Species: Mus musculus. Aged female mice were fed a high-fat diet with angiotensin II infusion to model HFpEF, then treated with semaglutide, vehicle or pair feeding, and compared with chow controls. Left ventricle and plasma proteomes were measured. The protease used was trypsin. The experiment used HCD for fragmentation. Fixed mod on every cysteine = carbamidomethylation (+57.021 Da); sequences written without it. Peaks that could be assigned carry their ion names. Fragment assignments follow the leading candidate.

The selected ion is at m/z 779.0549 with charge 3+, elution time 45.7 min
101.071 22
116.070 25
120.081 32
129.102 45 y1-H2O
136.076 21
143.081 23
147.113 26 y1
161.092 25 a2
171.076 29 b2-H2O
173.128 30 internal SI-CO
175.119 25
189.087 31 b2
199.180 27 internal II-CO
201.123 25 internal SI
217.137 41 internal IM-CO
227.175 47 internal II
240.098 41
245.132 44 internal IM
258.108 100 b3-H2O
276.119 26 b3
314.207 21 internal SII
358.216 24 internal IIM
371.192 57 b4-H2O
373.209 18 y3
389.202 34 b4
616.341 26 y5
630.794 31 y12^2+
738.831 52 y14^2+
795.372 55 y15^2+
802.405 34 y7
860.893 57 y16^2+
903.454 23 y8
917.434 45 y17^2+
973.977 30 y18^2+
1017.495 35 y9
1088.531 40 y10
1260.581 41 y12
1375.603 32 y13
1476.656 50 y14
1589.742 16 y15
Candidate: STSIIIMLTDGDANTGESRPEK - very strong, 99%
Modifications: none
Mass error: +2.4 ppm
Bond coverage: 16 of 21
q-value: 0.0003